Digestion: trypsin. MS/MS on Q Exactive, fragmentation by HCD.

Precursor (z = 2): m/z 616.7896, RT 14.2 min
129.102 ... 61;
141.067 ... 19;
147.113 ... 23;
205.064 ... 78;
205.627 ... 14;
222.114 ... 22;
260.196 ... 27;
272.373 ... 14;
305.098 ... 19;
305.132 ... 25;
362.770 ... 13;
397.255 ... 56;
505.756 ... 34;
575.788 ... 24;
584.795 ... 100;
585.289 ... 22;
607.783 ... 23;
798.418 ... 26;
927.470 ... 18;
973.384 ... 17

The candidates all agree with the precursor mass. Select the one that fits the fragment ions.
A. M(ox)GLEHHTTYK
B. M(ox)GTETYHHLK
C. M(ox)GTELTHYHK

B. Compare the matched b and y ions: 2 for A, 7 for B and 4 for C.

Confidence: 99%
Interpreted peaks: {"147.113": "y1+", "260.196": "y2+", "397.255": "y3+", "798.418": "y6+", "927.470": "y7+", "205.064": "b2+", "973.384": "b8+", "129.102": "y1-H2O+", "505.756": "y8-H2O++", "141.067": "b2-CH4SO+", "607.783": "p-H2O++"}